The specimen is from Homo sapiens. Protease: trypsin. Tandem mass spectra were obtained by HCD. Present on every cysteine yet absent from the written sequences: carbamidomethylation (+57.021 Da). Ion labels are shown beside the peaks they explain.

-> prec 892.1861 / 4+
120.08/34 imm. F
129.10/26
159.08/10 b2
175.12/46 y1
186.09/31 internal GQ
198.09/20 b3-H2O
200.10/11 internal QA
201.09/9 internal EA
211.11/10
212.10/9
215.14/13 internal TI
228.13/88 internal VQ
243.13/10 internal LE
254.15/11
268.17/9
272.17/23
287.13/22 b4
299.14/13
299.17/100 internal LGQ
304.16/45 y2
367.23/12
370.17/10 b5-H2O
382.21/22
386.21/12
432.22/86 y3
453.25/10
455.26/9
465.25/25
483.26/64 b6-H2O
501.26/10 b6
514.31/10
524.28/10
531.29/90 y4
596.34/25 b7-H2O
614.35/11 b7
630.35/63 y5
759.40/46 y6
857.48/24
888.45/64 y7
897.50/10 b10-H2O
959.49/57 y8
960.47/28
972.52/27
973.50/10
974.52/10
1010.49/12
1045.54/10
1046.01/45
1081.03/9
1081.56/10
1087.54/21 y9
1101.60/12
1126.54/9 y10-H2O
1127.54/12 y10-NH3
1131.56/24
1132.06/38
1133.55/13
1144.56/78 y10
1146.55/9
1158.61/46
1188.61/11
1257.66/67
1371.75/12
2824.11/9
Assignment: ASGATILSTLAN(deam)LEGEETFEAAMLGQAEEVVQER
Certainty: possible, 55%
Close rivals: ASGATILSTLANLEGEETFEAAMLGQAEEVVQER isolated at M+1 - unlikely, 35%
The 1 Da shift has two readings: isotope or deamidation.
Measured neutral mass: 3564.715 Da